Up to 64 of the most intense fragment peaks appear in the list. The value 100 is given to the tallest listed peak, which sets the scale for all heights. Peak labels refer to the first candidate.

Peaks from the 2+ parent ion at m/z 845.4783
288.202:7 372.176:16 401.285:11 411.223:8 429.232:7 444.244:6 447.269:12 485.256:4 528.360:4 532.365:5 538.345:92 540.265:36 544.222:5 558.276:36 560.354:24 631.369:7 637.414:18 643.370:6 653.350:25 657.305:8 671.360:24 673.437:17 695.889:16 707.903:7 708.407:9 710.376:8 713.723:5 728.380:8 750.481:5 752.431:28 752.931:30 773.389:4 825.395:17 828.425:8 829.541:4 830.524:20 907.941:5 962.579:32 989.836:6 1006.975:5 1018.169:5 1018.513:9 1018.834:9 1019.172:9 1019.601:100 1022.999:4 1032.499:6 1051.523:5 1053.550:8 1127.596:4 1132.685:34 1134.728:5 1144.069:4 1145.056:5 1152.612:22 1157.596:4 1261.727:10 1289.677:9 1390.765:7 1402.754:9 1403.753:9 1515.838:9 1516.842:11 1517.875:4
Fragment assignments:
y2: 288.202
y3: 401.285
y4: 538.345
y5: 637.414
y8: 962.579
y9: 1019.601
y10: 1132.685
y11: 1261.727
y11++: 631.369
y12: 1390.765
y12++: 695.889
y13++: 752.431
b4: 429.232
b5: 558.276
b6: 671.360
b7: 728.380
b10: 1053.550
b11: 1152.612
b12: 1289.677
b13: 1402.754
b14: 1515.838
y7-NH3: 830.524
b4-H2O: 411.223
b5-H2O: 540.265
b6-H2O: 653.350
b7-H2O: 710.376
b8-H2O: 825.395
int. IEE: 372.176
int. PLVH: 447.269
int. PLVHI: 560.354
int. PLVHII: 673.437
y13++ isotope: 752.931
b13 isotope: 1403.753
b14 isotope: 1516.842
Sequence: SVIEEIGDPLVHIIR 0.99
Chemical formula: C76H128N20O23
Mass error: -2.4 ppm
Intensity explained: 81%
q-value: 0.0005

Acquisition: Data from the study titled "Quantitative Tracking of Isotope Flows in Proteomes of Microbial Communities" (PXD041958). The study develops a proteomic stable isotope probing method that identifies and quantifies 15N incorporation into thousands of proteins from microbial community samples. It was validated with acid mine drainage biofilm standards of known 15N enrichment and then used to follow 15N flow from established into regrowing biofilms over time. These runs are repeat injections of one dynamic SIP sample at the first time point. Chemoautotrophic acid mine drainage biofilms grown in laboratory bioreactors with (15NH4)2SO4 as nitrogen source; whole-cell protein extract digested and analysed by LC-MS/MS on an LTQ Orbitrap Velos with Orbitrap MS2. Sample conditions: organism: acid mine drainage microbial community; material: biofilm; time: time point 0; setting: laboratory bioreactor, 40 °C, aerobic. The digest was prepared with trypsin. Instrument: LTQ Orbitrap Velos (fragmentation by CID).